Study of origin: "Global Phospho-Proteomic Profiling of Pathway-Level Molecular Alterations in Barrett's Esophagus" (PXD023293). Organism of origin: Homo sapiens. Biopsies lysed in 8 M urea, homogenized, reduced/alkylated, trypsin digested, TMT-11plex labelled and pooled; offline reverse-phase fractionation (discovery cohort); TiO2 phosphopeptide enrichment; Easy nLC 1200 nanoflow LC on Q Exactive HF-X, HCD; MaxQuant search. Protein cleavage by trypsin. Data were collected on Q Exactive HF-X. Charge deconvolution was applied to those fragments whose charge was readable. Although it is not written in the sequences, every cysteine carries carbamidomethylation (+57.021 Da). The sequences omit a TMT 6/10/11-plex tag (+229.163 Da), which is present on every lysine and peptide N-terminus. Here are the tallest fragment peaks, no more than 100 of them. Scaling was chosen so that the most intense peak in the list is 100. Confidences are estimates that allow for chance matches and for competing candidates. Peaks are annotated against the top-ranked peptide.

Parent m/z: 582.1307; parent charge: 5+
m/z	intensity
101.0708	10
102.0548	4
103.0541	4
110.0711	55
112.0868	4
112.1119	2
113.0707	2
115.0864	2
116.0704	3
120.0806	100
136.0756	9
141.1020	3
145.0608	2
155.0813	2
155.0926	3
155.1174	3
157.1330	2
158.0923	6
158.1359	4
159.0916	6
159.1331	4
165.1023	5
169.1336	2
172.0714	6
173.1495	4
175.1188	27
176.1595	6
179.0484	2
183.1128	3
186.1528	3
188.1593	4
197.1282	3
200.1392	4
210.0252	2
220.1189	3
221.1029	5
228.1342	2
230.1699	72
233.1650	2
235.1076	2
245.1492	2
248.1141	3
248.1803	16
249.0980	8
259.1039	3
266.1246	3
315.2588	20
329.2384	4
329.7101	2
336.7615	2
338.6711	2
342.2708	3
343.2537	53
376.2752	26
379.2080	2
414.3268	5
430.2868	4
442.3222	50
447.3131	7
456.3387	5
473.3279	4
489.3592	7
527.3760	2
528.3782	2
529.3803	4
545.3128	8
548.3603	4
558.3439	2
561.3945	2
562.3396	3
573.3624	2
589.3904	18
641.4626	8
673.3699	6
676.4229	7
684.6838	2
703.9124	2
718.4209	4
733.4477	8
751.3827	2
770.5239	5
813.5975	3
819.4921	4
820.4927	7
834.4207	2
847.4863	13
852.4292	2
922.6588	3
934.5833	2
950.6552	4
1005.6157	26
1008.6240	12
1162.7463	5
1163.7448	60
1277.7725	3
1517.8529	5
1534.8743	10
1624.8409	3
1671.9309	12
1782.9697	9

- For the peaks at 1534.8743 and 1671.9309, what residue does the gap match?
  The two peaks differ by 137.0566; this matches histidine (H), residue mass 137.0589.

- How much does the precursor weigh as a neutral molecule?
  2905.617 Da; that is (m/z − 1.00728) times 5.

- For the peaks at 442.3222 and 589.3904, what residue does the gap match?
  The gap equals 147.0682 and corresponds to phenylalanine (F), which has a residue mass of 147.0684.

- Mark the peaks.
  101.0708 Q immonium, 102.0548 E immonium, 110.0711 H immonium, 112.0868 R-NH3 immonium, 120.0806 F immonium, 145.0608 SG internal, 158.0923 y1-NH3+, 159.0916 W immonium, 172.0714 GN internal, 175.1188 y1+, 200.1392 NL-CO internal, 228.1342 NL internal, 230.1699 tag ion, 235.1076 FS internal, 259.1039 SGN internal, 266.1246 QH internal, 315.2588 a1+, 343.2537 b1+, 414.3268 a2+, 442.3222 b2+, 561.3945 a3+, 573.3624 y5-NH3++, 589.3904 b3+, 676.4229 b4+, 703.9124 y7++, 733.4477 b5+, 819.4921 a6+, 847.4863 b6+, 1162.7463 y5+, 1277.7725 y6+, 1517.8529 y8-NH3+, 1534.8743 y8+, 1671.9309 y9+, 1782.9697 y10-NH3+

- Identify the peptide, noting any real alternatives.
  IVFSGNLFQHQEDSKKWR
Confidence: very strong

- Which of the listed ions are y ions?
  y1, y5, y6, y7, y8 and y9.